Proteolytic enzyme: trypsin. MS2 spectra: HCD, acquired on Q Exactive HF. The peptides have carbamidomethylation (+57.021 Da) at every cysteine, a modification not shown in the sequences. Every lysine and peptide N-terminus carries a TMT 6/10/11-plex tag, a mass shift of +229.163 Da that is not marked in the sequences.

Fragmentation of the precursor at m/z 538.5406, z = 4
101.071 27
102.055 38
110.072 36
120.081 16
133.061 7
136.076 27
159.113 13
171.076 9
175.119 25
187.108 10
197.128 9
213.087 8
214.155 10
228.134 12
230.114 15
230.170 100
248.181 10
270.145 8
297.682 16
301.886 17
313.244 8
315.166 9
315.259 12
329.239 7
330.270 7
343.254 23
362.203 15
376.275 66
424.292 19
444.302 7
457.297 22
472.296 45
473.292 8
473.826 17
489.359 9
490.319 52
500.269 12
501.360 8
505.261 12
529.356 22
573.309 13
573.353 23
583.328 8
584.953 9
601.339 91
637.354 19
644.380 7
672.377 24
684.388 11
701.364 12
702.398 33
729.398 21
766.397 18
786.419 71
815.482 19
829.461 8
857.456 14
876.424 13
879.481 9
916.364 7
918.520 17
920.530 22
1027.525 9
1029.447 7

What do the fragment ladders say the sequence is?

The precursor is at m/z 538.5406, its charge is 4+, and its neutral mass is 2150.133 Da.

y ladder (C-terminus first), start = water + proton (19.018):
y1 376.275: +357.257 = K(+229.16)
y2 490.319: +114.044 = N
y3 637.354: +147.035 = M(+15.99)
y4 766.397: +129.043 = E
y5 879.481: +113.084 = L/I
Final y -> MH+: 1271.66 = an unassigned stretch

Starting from a proton (1.007), the b series reads from the N-terminus:
b1 343.254: +342.247 = L/I with the terminal +229.16
b2 472.296: +129.042 = E
b3 601.339: +129.043 = E
b4 672.377: +71.038 = A
b5 729.398: +57.021 = G
b6 786.419: +57.021 = G
b7 857.456: +71.037 = A

b 857.456 plus y 879.481 differs from the neutral mass plus two protons by 415.21 = an unassigned stretch

Together the steps give LEEAGGA<gap 415.21>LEM[Oxidation]NK, with each open stretch written as its mass. I and L are not distinguished.

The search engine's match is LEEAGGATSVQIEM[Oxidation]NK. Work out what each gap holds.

- TSVQ: calculated 415.207, observed 415.21
Whole peptide: calculated 2150.129 Da, measured 2150.133.

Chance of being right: 99%
Peak assignments: 376.275 is y1; 490.319 is y2; 637.354 is y3; 766.397 is y4; 879.481 is y5; 343.254 is b1; 472.296 is b2; 601.339 is b3; 672.377 is b4; 729.398 is b5; 786.419 is b6; 857.456 is b7; 473.292 is y2-NH3; 573.353 is y3-CH4SO; 702.398 is y4-CH4SO; 815.482 is y5-CH4SO; 583.328 is b3-H2O; 1027.525 is b9-H2O; 315.259 is a1; 444.302 is a2; 644.380 is a4; 829.461 is a7; 159.113 is int. SV-CO; 187.108 is int. SV; 228.134 is int. VQ; 230.114 is int. GAT; 315.166 is int. SVQ; 101.071 is imm. Q; 102.055 is imm. E; 230.170 is whole tag